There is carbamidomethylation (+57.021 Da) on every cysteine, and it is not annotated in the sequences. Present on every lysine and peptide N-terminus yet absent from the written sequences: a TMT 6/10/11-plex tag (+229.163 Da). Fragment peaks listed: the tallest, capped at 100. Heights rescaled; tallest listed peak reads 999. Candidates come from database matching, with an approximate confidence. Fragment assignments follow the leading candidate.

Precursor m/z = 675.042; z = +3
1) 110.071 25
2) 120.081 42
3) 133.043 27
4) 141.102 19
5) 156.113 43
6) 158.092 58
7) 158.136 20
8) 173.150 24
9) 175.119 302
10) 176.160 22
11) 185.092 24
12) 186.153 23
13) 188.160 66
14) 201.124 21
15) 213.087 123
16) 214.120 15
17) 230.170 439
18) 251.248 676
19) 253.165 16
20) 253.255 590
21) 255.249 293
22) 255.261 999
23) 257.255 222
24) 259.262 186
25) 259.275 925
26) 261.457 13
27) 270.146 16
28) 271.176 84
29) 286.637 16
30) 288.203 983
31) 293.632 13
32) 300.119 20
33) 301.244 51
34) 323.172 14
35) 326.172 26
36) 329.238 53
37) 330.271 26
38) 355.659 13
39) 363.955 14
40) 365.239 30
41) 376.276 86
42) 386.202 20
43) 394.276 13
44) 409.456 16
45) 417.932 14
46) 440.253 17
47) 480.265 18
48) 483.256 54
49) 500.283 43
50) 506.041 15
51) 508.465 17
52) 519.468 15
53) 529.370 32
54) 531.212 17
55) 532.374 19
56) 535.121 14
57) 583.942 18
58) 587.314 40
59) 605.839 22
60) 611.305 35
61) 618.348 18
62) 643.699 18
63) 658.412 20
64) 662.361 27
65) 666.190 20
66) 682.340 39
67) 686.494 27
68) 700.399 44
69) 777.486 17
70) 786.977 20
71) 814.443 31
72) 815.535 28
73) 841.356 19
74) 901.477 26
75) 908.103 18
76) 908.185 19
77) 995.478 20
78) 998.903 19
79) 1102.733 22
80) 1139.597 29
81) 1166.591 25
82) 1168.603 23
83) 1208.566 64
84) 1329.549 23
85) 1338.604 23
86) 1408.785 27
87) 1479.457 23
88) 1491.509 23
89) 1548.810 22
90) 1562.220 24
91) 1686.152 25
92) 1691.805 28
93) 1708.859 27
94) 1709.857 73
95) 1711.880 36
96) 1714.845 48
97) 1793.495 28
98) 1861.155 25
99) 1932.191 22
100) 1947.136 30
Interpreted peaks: y1+ +R (175.119), y2+ +I (288.203), y4+ +PD (500.283), y5+ +S (587.314), y6+ +L (700.399), y7+ +N (814.443), y8+ +S (901.477), y10+ +FC (1208.566), b1+ +V (329.238), b2+ +K (686.494), b3+ +E (815.535), b7++ (662.361), y1-NH3+ (158.092), y2-NH3+ (271.176), y3-NH3+ (386.202), y4-NH3+ (483.256), a1+ (301.244), internal SPD (300.119), internal PDI (326.172), immonium F (120.081), immonium C(cam) (133.043), intact tag (230.170)
Rank 1: VKEFCSNLSPDIR (prob. 99%)
Modifications: only the fixed ones
Calculated monoisotopic mass: 2022.0974 Da
Explained intensity: 30%
Bond coverage: 10 of 12
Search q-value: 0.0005
Precursor neutral mass: 2022.104 Da
Order taken from the database: F4-C5, P10-D11

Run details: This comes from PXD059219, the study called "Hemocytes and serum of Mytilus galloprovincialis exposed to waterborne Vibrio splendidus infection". Sample origin: Mytilus galloprovincialis. Conditions of this sample: run type: fraction series; material: hemocytes; tmt mix: 5 control and 5 Vibrio splendidus infected pools; fraction: high pH fraction 6. Protein cleavage by trypsin. Data acquired on LTQ Orbitrap Elite.